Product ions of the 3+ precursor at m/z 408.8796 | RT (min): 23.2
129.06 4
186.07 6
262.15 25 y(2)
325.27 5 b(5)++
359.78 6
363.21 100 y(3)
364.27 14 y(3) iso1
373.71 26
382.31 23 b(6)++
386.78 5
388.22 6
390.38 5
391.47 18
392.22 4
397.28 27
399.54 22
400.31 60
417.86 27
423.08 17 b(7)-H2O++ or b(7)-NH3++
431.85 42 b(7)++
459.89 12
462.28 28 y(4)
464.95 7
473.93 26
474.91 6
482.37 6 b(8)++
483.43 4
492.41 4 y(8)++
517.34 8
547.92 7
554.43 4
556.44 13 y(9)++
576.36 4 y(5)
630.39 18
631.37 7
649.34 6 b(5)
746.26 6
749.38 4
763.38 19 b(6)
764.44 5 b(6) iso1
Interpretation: IKEDYNVTSR - almost certain
Modified residues: none
Formula: C52H85N15O19
Precursor mass error: +1.9 ppm
Intensity explained: 49%
Cleavages seen: 6 of 9
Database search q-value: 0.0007
Taxon: Butyrivibrio fibrisolvens
Measured neutral mass: 1223.617 Da
Order taken from the database: E3-Y5, S9-R10

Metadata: Cell pellets sonicated, proteins separated by SDS-PAGE with in-gel digestion, or S-Trap plus basic pH reversed-phase fractionation for pairwise pellets; supernatants enriched with StrataClean beads then gel. C18 nanoLC, CID data-dependent MS/MS on LTQ Orbitrap, Velos Pro or Elite. Sample details: medium: YCFA medium. The protease used was trypsin. Tandem mass spectra were obtained by CID. Fragment masses are of low resolution, good to about 0.5 m/z.